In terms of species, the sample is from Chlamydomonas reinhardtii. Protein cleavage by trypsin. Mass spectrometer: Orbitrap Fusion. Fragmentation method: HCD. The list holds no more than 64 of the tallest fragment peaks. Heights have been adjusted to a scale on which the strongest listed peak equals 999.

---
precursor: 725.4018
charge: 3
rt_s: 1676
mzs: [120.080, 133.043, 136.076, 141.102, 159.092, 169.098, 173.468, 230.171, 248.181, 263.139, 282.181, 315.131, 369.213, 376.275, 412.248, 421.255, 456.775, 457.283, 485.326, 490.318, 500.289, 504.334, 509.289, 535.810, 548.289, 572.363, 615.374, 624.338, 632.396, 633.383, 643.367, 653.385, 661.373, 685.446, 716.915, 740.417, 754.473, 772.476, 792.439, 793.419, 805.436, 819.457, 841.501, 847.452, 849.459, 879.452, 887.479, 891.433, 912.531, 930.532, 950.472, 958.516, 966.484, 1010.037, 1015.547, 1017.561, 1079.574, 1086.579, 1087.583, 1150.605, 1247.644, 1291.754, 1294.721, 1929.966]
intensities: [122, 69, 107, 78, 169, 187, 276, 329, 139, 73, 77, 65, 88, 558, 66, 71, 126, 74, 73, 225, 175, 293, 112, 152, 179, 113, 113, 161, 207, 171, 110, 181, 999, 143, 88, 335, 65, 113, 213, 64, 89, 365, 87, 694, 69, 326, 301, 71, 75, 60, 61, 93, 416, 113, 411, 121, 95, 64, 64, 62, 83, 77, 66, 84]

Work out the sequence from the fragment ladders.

In neutral form, the 3+ precursor at m/z 725.4018 has a mass of 2173.184 Da.

y ladder from the C-terminus, baseline water + proton = 19.018:
y1 376.275: +357.257 = K(+229.16)
y2 490.318: +114.043 = N
y3 653.385: +163.067 = Y
y4 740.417: +87.032 = S
y5 887.479: +147.062 = F
y6 958.516: +71.037 = A
y7 1015.547: +57.031 = G
y8 1086.579: +71.032 = A
Whole peptide (MH+) minus the last y ion: 1087.61 = a gap, left open

Reading the b ions from the N-terminus, with a proton (1.007) as the start:
b 485.326: +484.319 = perhaps R + V, after taking off the terminal +229.16 (order unknown)
b 572.363: +87.037 = S
b 685.446: +113.083 = L/I
b 772.476: +87.030 = S
b 930.532: +158.056 = perhaps A + S, or G + T (order unknown)
b 1017.561: +87.029 = S

The complement of y 1086.579 lies 71.06 from b 1017.561: A

What the steps support is [gap 484.319]SLS[gap 158.056]SAAGAFSYNK[TMT6plex]; they leave the rest open. L = Leu or Ile.

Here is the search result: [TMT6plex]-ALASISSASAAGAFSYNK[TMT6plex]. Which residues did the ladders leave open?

[TMT6plex]-ALA weighs 484.321, for the gap of 484.319.
SA weighs 158.069, for the gap of 158.056.
Calculated mass 2173.178 Da; observed 2173.184 Da.

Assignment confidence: 0.99
Marked peaks: immonium F 120.080 | immonium Y 136.076 | cleaved tag 230.171 | y1 376.275 | b3 485.326 | y2 490.318 | b4 572.363 | y3 653.385 | b5 685.446 | y4 740.417 | b6-H2O 754.473 | b6 772.476 | y14-NH3++ 793.419 | b7-H2O 841.501 | y5 887.479 | b8-H2O 912.531 | b8 930.532 | y6 958.516 | y7 1015.547 | b9 1017.561 | y8 1086.579 | y8 isotope 1087.583